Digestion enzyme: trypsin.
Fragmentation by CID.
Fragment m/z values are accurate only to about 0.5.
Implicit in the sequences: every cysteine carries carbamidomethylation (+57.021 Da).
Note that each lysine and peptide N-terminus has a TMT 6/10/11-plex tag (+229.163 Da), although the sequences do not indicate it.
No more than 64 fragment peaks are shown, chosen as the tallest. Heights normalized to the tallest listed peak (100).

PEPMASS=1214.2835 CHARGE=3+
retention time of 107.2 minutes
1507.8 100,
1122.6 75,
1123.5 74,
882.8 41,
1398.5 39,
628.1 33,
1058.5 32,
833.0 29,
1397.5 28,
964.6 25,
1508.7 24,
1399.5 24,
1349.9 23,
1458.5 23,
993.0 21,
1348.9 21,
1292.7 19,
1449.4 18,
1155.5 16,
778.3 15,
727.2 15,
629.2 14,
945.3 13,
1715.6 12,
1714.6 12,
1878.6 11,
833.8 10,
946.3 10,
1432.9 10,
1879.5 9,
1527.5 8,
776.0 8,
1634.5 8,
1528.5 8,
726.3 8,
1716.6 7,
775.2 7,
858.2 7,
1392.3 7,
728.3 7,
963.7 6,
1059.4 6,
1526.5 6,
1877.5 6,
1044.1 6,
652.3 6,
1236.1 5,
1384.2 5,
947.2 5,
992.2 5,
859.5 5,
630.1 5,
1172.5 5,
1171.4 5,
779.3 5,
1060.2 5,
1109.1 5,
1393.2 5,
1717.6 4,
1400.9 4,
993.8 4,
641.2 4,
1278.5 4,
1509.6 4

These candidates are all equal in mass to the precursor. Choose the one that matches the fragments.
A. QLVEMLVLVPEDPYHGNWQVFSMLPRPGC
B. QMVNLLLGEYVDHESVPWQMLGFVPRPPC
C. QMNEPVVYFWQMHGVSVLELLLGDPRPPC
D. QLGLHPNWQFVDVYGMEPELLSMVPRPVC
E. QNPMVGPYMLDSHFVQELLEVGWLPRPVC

D - QLGLHPNWQFVDVYGMEPELLSMVPRPVC. b and y ions that find a matching peak: 3 for A, 4 for B, 4 for C, 22 for D and 2 for E.

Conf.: very high
Ions assigned:
| m/z | ion |
|---|---|
| 628.1 | y5 |
| 727.2 | y6 |
| 858.2 | y7 |
| 945.3 | y8 |
| 1171.4 | y10 |
| 1397.5 | y12 |
| 1526.5 | y13 |
| 1714.6 | y15 |
| 641.2 | b4 |
| 778.3 | b5 |
| 652.3 | b9^2 |
| 775.2 | b11^2 |
| 833.0 | b12^2 |
| 882.8 | b13^2 |
| 963.7 | b14^2 |
| 993.0 | b15^2 |
| 1122.6 | b17^2 |
| 1348.9 | b21^2 |
| 1392.3 | b22^2 |
| 1058.5 | y9 or b16^2 |
| 629.2 | y5 isotope |
| 728.3 | y6 isotope |
| 779.3 | b5 isotope |
| 946.3 | y8 isotope |
| 1715.6 | y15 isotope |